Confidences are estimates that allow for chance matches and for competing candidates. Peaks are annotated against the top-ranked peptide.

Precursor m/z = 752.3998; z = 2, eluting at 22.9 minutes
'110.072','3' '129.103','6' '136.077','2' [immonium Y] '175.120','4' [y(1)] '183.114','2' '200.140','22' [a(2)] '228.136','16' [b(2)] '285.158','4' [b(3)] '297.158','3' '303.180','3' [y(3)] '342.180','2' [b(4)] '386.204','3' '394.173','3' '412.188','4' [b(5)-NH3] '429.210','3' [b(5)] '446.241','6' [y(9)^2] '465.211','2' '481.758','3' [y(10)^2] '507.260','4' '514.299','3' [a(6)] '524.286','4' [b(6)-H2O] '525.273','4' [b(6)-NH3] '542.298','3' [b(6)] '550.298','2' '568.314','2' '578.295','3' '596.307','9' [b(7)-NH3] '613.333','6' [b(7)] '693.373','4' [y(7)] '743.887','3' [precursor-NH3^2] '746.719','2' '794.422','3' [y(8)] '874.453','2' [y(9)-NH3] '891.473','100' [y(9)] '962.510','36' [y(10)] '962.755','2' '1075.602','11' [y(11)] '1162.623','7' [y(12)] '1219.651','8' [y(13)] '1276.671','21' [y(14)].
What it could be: {"NLGGSLAPTGGYIAGR": "99%"}
Calculated monoisotopic mass: 1502.7841 Da | Error: +0.6 ppm | Share of listed intensity explained: 88% | Bond coverage: 10 of 15 | From protein: Cystathionine beta-lyase protein involved in aluminum resistance (DEACI_2612, A0A8S0WZG9) | Position in protein: 239-254 | Precursor neutral mass: 1502.785 Da

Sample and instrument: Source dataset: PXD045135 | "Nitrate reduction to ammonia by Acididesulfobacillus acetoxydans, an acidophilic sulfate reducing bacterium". The sample analysed here came from Acididesulfobacillus acetoxydans. Sample details: strain: DSM 29876; material: cells; medium: anoxic basal medium with glycerol and yeast extract; time: mid-exponential phase; treatment: nitrate as electron acceptor (20 mM nitrate). The digestion used trypsin. Fragmentation by HCD; spectra measured on Orbitrap Exploris 480.